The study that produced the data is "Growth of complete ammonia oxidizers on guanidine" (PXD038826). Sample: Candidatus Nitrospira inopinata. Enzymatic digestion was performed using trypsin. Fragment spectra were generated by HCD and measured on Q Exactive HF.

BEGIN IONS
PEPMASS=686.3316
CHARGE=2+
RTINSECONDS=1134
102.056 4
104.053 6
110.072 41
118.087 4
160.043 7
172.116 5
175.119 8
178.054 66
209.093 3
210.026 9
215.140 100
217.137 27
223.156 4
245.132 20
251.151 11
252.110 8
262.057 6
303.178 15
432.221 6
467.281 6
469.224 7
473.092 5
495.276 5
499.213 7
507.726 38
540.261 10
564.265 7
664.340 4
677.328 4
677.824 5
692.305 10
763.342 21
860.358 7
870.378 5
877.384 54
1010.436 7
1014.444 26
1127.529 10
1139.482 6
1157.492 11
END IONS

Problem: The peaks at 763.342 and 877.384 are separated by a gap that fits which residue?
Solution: With a residue mass of 114.043, asparagine (N) matches the gap of 114.042.

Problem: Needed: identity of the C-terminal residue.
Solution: Arginine, R.

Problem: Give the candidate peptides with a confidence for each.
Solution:
#1 MLLHNAMEEQR, probability 99%

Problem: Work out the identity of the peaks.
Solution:
  175.119 y(1)
  303.178 y(2)
  432.221 y(3)
  692.305 y(5)
  763.342 y(6)
  877.384 y(7)
  1014.444 y(8)
  507.726 y(8)++
  1127.529 y(9)
  564.265 y(9)++
  245.132 b(2)
  495.276 b(4)
  860.358 y(7)-NH3
  499.213 y(8)-NH3++
  217.137 a(2)
  467.281 a(4)
  677.328 p-H2O++
  223.156 int. LH-CO
  251.151 int. LH
  252.110 int. HN
  102.056 immonium E
  104.053 immonium M
  110.072 immonium H
  677.824 p-H2O++ iso1